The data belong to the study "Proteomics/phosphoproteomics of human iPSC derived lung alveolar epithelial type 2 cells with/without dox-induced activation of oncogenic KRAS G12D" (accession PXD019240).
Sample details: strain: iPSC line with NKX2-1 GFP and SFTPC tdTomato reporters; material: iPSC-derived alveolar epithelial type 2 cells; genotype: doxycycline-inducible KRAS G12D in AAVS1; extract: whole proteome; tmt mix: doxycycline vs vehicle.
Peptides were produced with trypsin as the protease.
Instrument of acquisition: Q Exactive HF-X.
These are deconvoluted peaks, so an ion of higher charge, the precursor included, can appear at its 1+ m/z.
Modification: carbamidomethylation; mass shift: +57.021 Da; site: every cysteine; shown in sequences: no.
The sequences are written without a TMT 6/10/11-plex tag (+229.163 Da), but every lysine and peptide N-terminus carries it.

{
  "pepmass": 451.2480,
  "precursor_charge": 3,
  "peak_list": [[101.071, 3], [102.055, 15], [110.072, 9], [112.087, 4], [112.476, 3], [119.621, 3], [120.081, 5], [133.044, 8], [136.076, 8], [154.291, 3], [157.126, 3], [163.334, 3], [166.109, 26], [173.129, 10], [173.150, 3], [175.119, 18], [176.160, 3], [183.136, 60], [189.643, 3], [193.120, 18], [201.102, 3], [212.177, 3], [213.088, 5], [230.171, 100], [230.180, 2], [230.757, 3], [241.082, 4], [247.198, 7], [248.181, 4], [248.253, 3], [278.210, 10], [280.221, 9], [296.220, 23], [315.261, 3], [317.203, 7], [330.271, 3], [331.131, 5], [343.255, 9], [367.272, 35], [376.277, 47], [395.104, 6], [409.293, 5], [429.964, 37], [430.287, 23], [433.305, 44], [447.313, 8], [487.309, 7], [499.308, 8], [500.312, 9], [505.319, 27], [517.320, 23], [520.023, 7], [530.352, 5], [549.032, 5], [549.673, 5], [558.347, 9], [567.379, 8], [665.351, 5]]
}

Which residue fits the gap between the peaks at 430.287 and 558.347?
Between the peaks lies a gap of 128.060, matching glutamine (Q), for which the residue mass is 128.059.

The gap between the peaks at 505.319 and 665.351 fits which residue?
Gap of 160.032 observed, consistent with residue mass 160.031 for cysteine (C) with carbamidomethylation.

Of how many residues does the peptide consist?
Number of residues: 7.

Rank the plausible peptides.
LSQECEK, probability 98%

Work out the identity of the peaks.
- 230.171: cleaved tag
- 376.277: y1
- 505.319: y2
- 430.287: b2
- 102.055: E immonium
- 343.255: b1
- 558.347: b3
- 133.044: C(cam) immonium
- 487.309: y2-18
- 665.351: y3
- 530.352: a3
- 101.071: Q immonium
- 315.261: a1

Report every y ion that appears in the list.
y1, y2 and y3.

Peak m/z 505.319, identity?
You are looking at y2 at m/z 505.319, which corresponds to the last 2 residues (EK), charge 1+.

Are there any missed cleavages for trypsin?
The peptide contains none.